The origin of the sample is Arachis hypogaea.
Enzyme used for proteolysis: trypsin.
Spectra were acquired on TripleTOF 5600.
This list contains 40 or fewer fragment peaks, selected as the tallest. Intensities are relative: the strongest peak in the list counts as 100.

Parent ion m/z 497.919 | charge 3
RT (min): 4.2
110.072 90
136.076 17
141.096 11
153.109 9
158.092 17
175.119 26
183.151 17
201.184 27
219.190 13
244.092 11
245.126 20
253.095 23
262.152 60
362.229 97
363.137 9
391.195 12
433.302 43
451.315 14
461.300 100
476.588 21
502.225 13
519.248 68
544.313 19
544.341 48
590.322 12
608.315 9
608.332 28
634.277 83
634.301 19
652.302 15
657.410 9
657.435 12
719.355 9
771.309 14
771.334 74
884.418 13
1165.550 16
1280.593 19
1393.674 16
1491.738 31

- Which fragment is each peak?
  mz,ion
461.300,b2+
362.229,b1+
110.072,immonium H
634.277,y5+
771.334,y6+
519.248,y4+
262.152,y2+
544.341,b3-CH4SO+
433.302,a2+
1491.738,parent+
608.332,b3+
175.119,y1+
476.588,parent-CH4SO+++
245.126,y2-NH3+
158.092,y1-NH3+
502.225,y4-NH3+
884.418,y7+
590.322,b3-H2O+
391.195,y3+
244.092,int(DQ)

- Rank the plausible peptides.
  * [+304.2054]-GVM[+15.9949]IHDQESR - 0.99

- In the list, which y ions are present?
  y1, y2, y3, y4, y5, y6 and y7.

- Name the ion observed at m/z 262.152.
  The peak at m/z 262.152 is assigned to y2+, which represents the last 2 residues (SR), charge 1+.

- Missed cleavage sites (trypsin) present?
  No missed sites.